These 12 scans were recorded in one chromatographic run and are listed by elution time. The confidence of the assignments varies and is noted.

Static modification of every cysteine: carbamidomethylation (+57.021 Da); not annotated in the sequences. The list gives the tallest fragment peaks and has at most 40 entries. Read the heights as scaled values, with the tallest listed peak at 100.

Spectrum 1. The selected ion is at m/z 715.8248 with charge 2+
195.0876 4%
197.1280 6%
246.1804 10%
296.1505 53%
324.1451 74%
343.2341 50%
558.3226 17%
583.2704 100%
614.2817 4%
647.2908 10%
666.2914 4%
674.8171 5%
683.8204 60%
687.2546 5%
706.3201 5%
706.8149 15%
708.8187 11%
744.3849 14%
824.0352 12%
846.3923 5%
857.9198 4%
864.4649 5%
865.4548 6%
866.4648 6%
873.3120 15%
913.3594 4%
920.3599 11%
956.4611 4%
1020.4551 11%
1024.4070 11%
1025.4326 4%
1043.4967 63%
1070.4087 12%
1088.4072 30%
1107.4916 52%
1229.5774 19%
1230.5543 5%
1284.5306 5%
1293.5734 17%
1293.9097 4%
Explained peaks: y2 +VK = 246.1804, y3 +P = 343.2341, y5 +SQ = 558.3226, y7 +GE = 744.3849, y9 +M(+15.99)E = 1020.4551, y10 +S = 1107.4916, y11 +W = 1293.5734, y11++ = 647.2908, b2 +HW = 324.1451, b5 +SM(+15.99)E = 687.2546, b7 +GE = 873.3120, b9 +SQ = 1088.4072, b11 +PV = 1284.5306, y9-CH4SO = 956.4611, y10-CH4SO = 1043.4967, y11-CH4SO = 1229.5774, b9-CH4SO = 1024.4070, b9-H2O = 1070.4087, a2 = 296.1505, parent-CH4SO++ = 683.8204, parent-H2O++ = 706.8149, int(PV) = 197.1280
Candidate peptides:
1. HWSM(+15.99)EGESQPVK [99%]
Molecular formula: C61H91N17O21S
Precursor mass error: +3.8 ppm
From protein: Clathrin heavy chain 1 (CLTC, Q00610)
Protein positions: 129-140
Precursor neutral mass: 1429.635 Da
Residues whose order the peaks leave open: M4-E5, G6-E7, S8-Q9

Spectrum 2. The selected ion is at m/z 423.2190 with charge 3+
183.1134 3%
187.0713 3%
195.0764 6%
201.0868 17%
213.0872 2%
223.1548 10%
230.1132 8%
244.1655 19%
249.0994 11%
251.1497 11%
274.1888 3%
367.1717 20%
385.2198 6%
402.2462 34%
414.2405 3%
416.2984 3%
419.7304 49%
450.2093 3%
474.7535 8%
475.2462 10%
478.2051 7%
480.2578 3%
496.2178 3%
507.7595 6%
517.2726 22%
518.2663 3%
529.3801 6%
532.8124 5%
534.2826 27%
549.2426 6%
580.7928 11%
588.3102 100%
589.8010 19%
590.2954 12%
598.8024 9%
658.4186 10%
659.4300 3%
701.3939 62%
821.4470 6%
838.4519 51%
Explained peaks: y2 +VR = 274.1888, y3 +Q = 402.2462, y4 +D = 517.2726, y5 +A = 588.3102, y6 +I = 701.3939, y7 +H = 838.4519, y7++ = 419.7304, y9++ +TQ = 534.2826, y10++ +E = 598.8024, b2 +AE = 201.0868, y3-NH3 = 385.2198, y8-H2O++ = 474.7535, y8-NH3++ = 475.2462, y10-H2O++ = 589.8010, y10-NH3++ = 590.2954, b5-H2O = 549.2426, int(AD) = 187.0713, int(HI-CO) = 223.1548, int(TQ) = 230.1132, int(HI) = 251.1497, int(TQH) = 367.1717, int(TQHI) = 480.2578, int(ETQH) = 496.2178
Candidate peptides:
1. AETQHIADQVR [99%]
Molecular formula: C52H86N18O19
Precursor mass error: +2.8 ppm
From protein: Cystatin-B (CSTB, P04080)
Protein positions: 14-24
Precursor neutral mass: 1266.635 Da
Residues whose order the peaks leave open: T3-Q4, V10-R11

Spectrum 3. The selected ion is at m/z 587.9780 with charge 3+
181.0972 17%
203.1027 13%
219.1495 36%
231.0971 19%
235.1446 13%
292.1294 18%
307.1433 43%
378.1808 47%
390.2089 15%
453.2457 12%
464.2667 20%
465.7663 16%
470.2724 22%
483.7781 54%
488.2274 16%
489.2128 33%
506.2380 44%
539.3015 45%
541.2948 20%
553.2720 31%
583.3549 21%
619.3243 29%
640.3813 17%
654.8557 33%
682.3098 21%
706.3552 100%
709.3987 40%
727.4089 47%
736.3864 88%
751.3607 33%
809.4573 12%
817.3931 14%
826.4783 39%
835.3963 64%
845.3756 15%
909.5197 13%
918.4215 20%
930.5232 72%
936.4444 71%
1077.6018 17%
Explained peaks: y2 +CK = 307.1433, y3 +A = 378.1808, y4 +Q = 506.2380, y5 +L = 619.3243, y6 +S = 706.3552, y7 +E = 835.3963, y8 +T = 936.4444, b4 = 470.2724, b5 +I = 583.3549, b6 +G = 640.3813, b7 +S = 727.4089, b8 +V = 826.4783, b9++ +T = 464.2667, y4-H2O = 488.2274, y4-NH3 = 489.2128, y7-H2O = 817.3931, b4-NH3 = 453.2457, b7-H2O = 709.3987, b8-NH3 = 809.4573, b9-H2O = 909.5197, int(TE-CO) = 203.1027, int(TE) = 231.0971
Candidate peptides:
1. KVNQIGSVTESLQACK [50%]
2. KVNQIGSVTESIQACK [50%]
I/L variants: identical fragment masses.
Precursor neutral mass: 1760.912 Da

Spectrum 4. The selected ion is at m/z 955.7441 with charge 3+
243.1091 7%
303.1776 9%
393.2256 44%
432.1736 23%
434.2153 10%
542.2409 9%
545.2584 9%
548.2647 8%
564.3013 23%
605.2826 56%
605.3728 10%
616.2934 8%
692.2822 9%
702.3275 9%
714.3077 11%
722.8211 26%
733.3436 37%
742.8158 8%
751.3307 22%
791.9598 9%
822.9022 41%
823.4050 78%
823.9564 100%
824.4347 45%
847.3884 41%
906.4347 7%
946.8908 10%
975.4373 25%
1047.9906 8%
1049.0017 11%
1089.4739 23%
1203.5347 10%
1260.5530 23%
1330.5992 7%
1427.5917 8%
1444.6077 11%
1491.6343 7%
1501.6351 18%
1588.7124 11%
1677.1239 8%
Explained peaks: y2 +QR = 303.1776, y3 +M = 434.2153, y4 +N = 548.2647, y5 +G = 605.2826, y6 +Q = 733.3436, y7 +N = 847.3884, y8 +Q = 975.4373, y9 +N = 1089.4739, y10 +N = 1203.5347, y11 +G = 1260.5530, y13 +PS = 1444.6077, y13++ = 722.8211, y14 +G = 1501.6351, y14++ = 751.3307, y15 +S = 1588.7124, b7 = 692.2822, y13-NH3 = 1427.5917, y13-NH3++ = 714.3077, y14-NH3++ = 742.8158, int(QN) = 243.1091
Candidate peptides:
1. GMMGMLASQQNQSGPSGNNQNQGNMQR [99%]
Molecular formula: C109H181N41O42S4
Precursor mass error: -2.3 ppm
From protein: TAR DNA-binding protein 43 (TARDBP, Q13148)
Protein positions: 335-361
Precursor neutral mass: 2864.210 Da
Residues whose order the peaks leave open: G1-A7, S8-Q12, P15-S16, Q26-R27

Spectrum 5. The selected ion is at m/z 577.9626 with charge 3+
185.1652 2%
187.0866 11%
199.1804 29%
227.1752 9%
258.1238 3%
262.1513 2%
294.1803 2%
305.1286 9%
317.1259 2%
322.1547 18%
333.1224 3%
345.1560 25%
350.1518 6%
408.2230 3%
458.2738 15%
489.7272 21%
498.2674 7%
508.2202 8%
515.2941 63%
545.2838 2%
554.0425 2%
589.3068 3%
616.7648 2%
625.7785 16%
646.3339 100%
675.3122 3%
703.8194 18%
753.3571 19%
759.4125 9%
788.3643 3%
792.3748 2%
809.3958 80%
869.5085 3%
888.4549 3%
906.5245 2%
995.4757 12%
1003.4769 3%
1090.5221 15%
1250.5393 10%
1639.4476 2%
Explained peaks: y2 +FK = 294.1803, y3 +N = 408.2230, y4 +H = 545.2838, y5 +T = 646.3339, y6 +L = 759.4125, y7 +E = 888.4549, y8 +D = 1003.4769, y9 +S = 1090.5221, y10 +C = 1250.5393, y10++ = 625.7785, y11++ +V = 675.3122, y12++ +G = 703.8194, y13++ +V = 753.3571, b2 +LI = 227.1752, y10-H2O++ = 616.7648, a2 = 199.1804, int(GVC) = 317.1259
Candidate peptides:
1. LIVGVCSDELTHNFK [99%]
Molecular formula: C76H122N20O24S
Precursor mass error: -0.1 ppm
From protein: Choline-phosphate cytidylyltransferase A (PCYT1A, P49585)
Protein positions: 108-122
Precursor neutral mass: 1730.866 Da
Residues whose order the peaks leave open: F14-K15

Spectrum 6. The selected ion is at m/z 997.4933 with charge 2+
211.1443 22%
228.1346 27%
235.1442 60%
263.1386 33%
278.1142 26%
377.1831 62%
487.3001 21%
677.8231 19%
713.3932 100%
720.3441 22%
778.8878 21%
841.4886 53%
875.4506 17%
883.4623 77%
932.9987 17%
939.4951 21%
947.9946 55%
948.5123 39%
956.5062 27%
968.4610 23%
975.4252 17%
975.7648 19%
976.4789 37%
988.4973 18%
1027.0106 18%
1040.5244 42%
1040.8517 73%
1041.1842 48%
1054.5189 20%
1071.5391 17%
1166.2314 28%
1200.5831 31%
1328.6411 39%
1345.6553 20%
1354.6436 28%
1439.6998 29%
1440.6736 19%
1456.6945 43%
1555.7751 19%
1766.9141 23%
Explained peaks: y5 = 487.3001, y7 +PE = 713.3932, y8 +K = 841.4886, y9 +D = 956.5062, y10 +D = 1071.5391, y11 +E = 1200.5831, y12 +Q = 1328.6411, y13 +Q = 1456.6945, y14 +V = 1555.7751, y16++ +PL = 883.4623, y17++ +E = 947.9946, y9-NH3 = 939.4951, y10-NH3 = 1054.5189, y13-NH3 = 1439.6998, y13-NH3++ = 720.3441, parent-H2O++ = 988.4973, int(PL) = 211.1443, int(VQ) = 228.1346
Candidate peptides:
1. (+42.01)-GEPLVQQEDDKPEAVAAR [99%]
Molecular formula: C84H136N24O32
Precursor mass error: -1.6 ppm
From protein: Adenylate kinase 4, mitochondrial (AK4, P27144)
Protein positions: 153-170
Precursor neutral mass: 1992.972 Da
Residues whose order the peaks leave open: P3-L4, P12-E13, A14-R18

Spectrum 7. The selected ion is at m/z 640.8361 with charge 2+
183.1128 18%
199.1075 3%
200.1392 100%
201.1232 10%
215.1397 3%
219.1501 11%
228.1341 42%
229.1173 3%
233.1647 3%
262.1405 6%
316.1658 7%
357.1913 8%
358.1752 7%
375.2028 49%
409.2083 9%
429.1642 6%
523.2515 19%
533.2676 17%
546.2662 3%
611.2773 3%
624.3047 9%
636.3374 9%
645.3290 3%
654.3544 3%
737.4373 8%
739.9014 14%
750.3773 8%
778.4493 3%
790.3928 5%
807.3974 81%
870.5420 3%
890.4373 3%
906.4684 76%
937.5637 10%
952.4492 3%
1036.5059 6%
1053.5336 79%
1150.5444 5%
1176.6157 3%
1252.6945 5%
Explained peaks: y2 +N(+0.98)K = 262.1405, y3 +F = 409.2083, y4 +N = 523.2515, y5 +L = 636.3374, y6 +N = 750.3773, y7 +G = 807.3974, y8 +V = 906.4684, y9 +F = 1053.5336, b2 +NL = 228.1341, b3 +F = 375.2028, b6 +VGN = 645.3290, y9-NH3 = 1036.5059, b3-H2O = 357.1913, b3-NH3 = 358.1752, a2 = 200.1392
Candidate peptides:
1. NLFVGNLNFN(+0.98)K [99%]
Molecular formula: C59H89N15O17
Precursor mass error: +1.2 ppm
From protein: Nucleolin (NCL, P19338)
Protein positions: 308-318
Precursor neutral mass: 1279.658 Da
Residues whose order the peaks leave open: N1-L2, N10-K11

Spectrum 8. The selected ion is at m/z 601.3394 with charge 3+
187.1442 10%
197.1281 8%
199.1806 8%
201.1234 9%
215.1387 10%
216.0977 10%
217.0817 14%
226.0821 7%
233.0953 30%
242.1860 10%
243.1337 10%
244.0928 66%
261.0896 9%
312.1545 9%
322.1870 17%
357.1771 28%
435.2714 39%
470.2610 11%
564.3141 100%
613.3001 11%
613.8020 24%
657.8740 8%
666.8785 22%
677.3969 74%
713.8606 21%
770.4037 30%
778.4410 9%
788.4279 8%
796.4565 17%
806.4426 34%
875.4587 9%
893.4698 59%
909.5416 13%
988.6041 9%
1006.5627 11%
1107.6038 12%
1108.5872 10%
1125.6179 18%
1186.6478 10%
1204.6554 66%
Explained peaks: y2 +FR = 322.1870, y3 +L = 435.2714, y4 +E = 564.3141, y5 +I = 677.3969, y6 +E = 806.4426, y7 +S = 893.4698, y8 +L = 1006.5627, y9 +T = 1107.6038, y10 +P = 1204.6554, y11++ +K = 666.8785, b2 +N(+0.98)Q = 244.0928, b3 +L = 357.1771, b4 +L = 470.2610, b7 +KPT = 796.4565, b8 +L = 909.5416, b10 +SE = 1125.6179, y6-H2O = 788.4279, y7-H2O = 875.4587, y10-H2O = 1186.6478, y11-H2O++ = 657.8740, b2-H2O = 226.0821, b7-H2O = 778.4410, b10-NH3 = 1108.5872, a2 = 216.0977, int(TL-CO) = 187.1442, int(TL-H2O) = 197.1281, int(LS) = 201.1234, int(TL) = 215.1387, int(SE) = 217.0817, int(LK) = 242.1860, int(EI) = 243.1337
Candidate peptides:
1. N(+0.98)QLLKPTLSEIELFR [55%]
2. NQ(+0.98)LLKPTLSEIELFR [40%]
The site of the modification is ambiguous.
From protein: U5 small nuclear ribonucleoprotein 200 kDa helicase (SNRNP200, O75643)
Protein positions: 1002-1016
Precursor neutral mass: 1800.996 Da

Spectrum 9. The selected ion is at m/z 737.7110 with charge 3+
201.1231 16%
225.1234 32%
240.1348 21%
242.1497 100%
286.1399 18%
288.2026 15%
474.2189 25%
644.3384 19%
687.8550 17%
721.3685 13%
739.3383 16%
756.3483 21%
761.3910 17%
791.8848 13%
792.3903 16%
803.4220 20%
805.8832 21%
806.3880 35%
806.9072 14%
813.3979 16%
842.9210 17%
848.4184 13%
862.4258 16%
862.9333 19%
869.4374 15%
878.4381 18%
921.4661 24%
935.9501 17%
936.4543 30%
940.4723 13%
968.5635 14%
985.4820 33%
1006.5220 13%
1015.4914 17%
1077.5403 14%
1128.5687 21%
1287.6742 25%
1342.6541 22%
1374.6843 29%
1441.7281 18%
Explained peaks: y8 = 940.4723, y9 +H = 1077.5403, y11 +PI = 1287.6742, y11++ = 644.3384, y12++ +S = 687.8550, y13++ +F = 761.3910, y14++ +Y = 842.9210, y15++ +A = 878.4381, y16++ +D = 935.9501, y17++ +V = 985.4820, b2 +IQ = 242.1497, y4-H2O++ = 240.1348, y15-H2O++ = 869.4374, b2-NH3 = 225.1234, int(VDA) = 286.1399, y16++ isotope = 936.4543
Candidate peptides:
1. IQVDAYFSPIHSQLDHLLD [99%]
Molecular formula: C101H151N25O31
Precursor mass error: +4.7 ppm
From protein: Adenylosuccinate lyase (ADSL, P30566)
Protein positions: 427-445
Precursor neutral mass: 2210.111 Da
Residues whose order the peaks leave open: I1-Q2, P9-I10, S12-D19

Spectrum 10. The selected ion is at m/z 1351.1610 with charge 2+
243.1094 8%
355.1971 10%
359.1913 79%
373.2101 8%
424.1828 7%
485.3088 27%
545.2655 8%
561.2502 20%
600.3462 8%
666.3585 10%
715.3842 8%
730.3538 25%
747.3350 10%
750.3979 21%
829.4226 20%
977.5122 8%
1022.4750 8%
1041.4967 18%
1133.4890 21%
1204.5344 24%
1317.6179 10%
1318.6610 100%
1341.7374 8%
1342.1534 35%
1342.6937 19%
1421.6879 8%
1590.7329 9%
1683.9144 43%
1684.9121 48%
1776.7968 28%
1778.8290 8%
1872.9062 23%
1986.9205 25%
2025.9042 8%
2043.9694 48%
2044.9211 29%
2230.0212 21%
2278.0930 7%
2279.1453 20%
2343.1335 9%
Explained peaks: y3 +NQY = 424.1828, y10 = 1133.4890, y11 +A = 1204.5344, y12 +I = 1317.6179, y14 +CI = 1590.7329, y16 +GE = 1776.7968, y18 +PL = 1986.9205, y19 +G = 2043.9694, y19++ = 1022.4750, y20 +W = 2230.0212, b4 = 373.2101, b7 +VWG = 715.3842, b22 = 2278.0930, y19-H2O = 2025.9042, b4-H2O = 355.1971, parent-H2O++ = 1342.1534, int(TSAV) = 359.1913
Candidate peptides:
1. ITSAVWGPLGECIIAGHESGELNQY [90%]
Molecular formula: C119H181N31O39S
Precursor mass error: +8.2 ppm
From protein: Eukaryotic translation initiation factor 3 subunit I (EIF3I, Q13347)
Protein positions: 149-173
Precursor neutral mass: 2700.307 Da
Residues whose order the peaks leave open: I1-A4, P8-L9, G10-E11, C12-I13, G16-L22, N23-Y25

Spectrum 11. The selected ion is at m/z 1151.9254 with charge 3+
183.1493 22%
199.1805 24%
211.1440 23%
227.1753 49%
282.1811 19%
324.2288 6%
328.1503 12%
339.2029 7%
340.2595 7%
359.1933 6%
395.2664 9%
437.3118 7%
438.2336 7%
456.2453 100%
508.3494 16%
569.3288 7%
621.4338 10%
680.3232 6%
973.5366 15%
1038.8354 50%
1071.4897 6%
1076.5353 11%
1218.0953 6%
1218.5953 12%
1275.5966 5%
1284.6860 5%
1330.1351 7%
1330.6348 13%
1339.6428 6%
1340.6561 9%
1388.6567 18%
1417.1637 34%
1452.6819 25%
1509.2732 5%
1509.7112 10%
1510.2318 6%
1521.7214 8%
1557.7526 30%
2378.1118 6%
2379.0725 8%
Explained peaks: y3 +PDK = 359.1933, y4 +P = 456.2453, y5 +L = 569.3288, y8 +LQY = 973.5366, y11 +PVD = 1284.6860, y20++ = 1218.0953, y21++ +D = 1275.5966, y23++ +PE = 1388.6567, y24++ +G = 1417.1637, y25++ +A = 1452.6819, y27++ +PL = 1557.7526, y27+++ = 1038.8354, b2 +LL = 227.1753, b3 +L = 340.2595, b4 +P = 437.3118, b6 +LA = 621.4338, y4-H2O = 438.2336, b19-H2O++ = 1076.5353, a2 = 199.1805, int(LP-CO) = 183.1493, int(LP) = 211.1440, int(PLA) = 282.1811, int(LLP) = 324.2288, int(PLAG) = 339.2029, int(LPLA) = 395.2664, y20++ isotope = 1218.5953
Candidate peptides:
1. LLLPLAGPEDFSEEEMERLPVDLQYLPPDK [90%]
Molecular formula: C157H245N35O50S
Precursor mass error: +3.4 ppm
From protein: Protein HGH1 homolog (HGH1, Q9BTY7)
Protein positions: 248-277
Precursor neutral mass: 3452.754 Da
Residues whose order the peaks leave open: P8-E9, F11-L19, P20-D22, L23-Y25, P28-K30

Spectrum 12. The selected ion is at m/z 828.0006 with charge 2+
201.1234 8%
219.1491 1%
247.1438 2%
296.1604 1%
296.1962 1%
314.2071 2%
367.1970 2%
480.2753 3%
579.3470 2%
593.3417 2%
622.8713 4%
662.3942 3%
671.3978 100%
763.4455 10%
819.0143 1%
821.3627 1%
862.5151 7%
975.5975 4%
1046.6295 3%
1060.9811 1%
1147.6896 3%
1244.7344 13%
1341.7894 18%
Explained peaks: y5 = 593.3417, y7 +GL = 763.4455, y8 +V = 862.5151, y9 +L = 975.5975, y10 +A = 1046.6295, y11 +T = 1147.6896, y12 +P = 1244.7344, y12++ = 622.8713, y13 +P = 1341.7894, y13++ = 671.3978, b2 +SL = 201.1234, b3 +L = 314.2071, b3-H2O = 296.1962, int(PPT) = 296.1604, int(PPTA) = 367.1970, int(PPTALV) = 579.3470
Candidate peptides:
1. SLLPPTALVGLITFGR [99%]
Molecular formula: C78H131N19O20
Precursor mass error: +2.9 ppm
From protein: Protein transport protein Sec23A (SEC23A, Q15436)
Protein positions: 156-171
Precursor neutral mass: 1653.987 Da
Residues whose order the peaks leave open: S1-L2, G10-L11, I12-R16

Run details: Species of origin: Homo sapiens. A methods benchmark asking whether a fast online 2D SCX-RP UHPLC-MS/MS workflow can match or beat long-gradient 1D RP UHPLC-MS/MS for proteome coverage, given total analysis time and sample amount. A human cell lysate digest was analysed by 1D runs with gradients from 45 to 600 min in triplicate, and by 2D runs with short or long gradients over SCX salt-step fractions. The sample: run type: fraction series; material: cell lysate tryptic digest; method: 2D SCX-RP UHPLC-MS/MS, long gradients; fraction: SCX 50 mM salt step. The spectra were recorded with HCD fragmentation.